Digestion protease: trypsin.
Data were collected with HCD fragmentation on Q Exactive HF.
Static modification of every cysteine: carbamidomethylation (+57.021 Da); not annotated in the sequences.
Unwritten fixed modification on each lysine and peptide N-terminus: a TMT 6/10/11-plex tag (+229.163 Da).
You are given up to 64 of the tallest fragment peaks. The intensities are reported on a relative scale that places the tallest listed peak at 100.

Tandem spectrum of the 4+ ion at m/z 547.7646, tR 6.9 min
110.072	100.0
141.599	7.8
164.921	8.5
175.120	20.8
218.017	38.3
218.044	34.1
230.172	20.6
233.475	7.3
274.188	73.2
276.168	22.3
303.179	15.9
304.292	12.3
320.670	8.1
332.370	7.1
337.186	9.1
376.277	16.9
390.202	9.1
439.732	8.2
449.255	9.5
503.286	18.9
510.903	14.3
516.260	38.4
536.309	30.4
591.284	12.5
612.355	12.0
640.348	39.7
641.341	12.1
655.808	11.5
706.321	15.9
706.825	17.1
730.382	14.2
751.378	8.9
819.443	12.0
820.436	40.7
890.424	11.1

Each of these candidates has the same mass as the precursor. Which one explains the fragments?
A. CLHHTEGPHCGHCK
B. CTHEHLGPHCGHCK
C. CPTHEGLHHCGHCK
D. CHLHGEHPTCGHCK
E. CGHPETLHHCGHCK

Candidate A: CLHHTEGPHCGHCK.

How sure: high
Peak annotations:
mz,ion
376.277,y1
536.309,y2
337.186,y3++
730.382,y4
890.424,y5
591.284,y8++
655.808,y9++
706.321,y10++
390.202,b1
503.286,b2
640.348,b3
320.670,b3++
439.732,b5++
612.355,a3
110.072,imm(H)
230.172,cleaved tag
706.825,y10++ iso1